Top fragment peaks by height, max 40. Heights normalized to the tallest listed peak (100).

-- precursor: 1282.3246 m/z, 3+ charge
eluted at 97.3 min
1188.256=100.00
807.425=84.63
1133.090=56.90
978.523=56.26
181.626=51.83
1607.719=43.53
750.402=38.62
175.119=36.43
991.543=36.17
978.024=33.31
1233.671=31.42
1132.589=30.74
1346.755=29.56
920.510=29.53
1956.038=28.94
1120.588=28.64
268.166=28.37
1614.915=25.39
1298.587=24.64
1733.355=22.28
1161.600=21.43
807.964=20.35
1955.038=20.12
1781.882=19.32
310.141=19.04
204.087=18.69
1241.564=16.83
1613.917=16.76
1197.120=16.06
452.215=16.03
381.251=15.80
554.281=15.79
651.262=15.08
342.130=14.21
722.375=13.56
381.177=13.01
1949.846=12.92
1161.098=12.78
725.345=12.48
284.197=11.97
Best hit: LGLPPGEASSVSGTAEAGPPDPDEPAVLLEAIGPVHQNR
Assignment confidence: probable, 90%
Close rivals: none in contention
Modified residues: none | Formula: C167H266N46O58 | Matched intensity: 67% | Cleavages seen: 15 of 38
Assigned peaks: 175.119: y1; 268.166: int. GLP; 284.197: b3; 310.141: int. PPD; 342.130: int. PDE; 381.177: int. PPGE; 381.251: b4; 452.215: int. PPGEA; 554.281: y4; 651.262: int. PPDPDE; 750.402: y6; 807.425: y7; 920.510: y8; 978.024: y18²⁺; 978.523: y18²⁺ M+1; 991.543: y9; 1120.588: y10; 1132.589: y21²⁺; 1133.090: y21²⁺ M+1; 1161.098: y22²⁺; 1161.600: y22²⁺ M+1; 1233.671: y11; 1346.755: y12; 1613.917: y15; 1614.915: y15 M+1; 1955.038: y18; 1956.038: y18 M+1

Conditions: Taxonomy: Cricetulus griseus. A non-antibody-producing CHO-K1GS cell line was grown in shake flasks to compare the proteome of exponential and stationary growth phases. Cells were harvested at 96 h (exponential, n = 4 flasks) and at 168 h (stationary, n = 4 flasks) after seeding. Sample conditions: strain: CHO-K1GS (non-antibody producing); material: cell pellet; medium: CD FortiCHO with 4 mM L-glutamine; treatment: cycloheximide before harvest; dose: 100 µg/ml for 5 min; time: 96 h (exponential phase). Protease: trypsin. Fragmentation: HCD; instrument: Orbitrap Eclipse.